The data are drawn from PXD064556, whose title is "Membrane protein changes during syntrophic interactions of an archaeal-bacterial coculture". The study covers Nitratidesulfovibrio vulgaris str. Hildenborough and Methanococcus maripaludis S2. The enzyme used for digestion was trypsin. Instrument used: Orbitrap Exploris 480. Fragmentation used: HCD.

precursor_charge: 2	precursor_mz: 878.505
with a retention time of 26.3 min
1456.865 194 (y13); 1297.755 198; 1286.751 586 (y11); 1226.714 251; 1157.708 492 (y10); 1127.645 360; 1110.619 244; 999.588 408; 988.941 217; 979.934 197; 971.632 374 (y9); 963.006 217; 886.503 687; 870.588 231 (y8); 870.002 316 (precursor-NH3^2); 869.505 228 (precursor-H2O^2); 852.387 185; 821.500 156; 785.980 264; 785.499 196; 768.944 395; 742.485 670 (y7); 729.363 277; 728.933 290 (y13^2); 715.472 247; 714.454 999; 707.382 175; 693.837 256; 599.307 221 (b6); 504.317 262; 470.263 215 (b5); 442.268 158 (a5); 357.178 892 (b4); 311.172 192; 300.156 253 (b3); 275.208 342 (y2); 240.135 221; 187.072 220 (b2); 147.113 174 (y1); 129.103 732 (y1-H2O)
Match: DALGIEWTKPVGTIKK (99%)
PTMs: none; Explained intensity: 50%; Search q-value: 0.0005; Source protein: 5,10-methylenetetrahydromethanopterin reductase (mer, Q6M159); Protein positions: 101-116; Termini: one end was not made by the enzyme; Residues the ladder does not order: D1-A2, P10-I14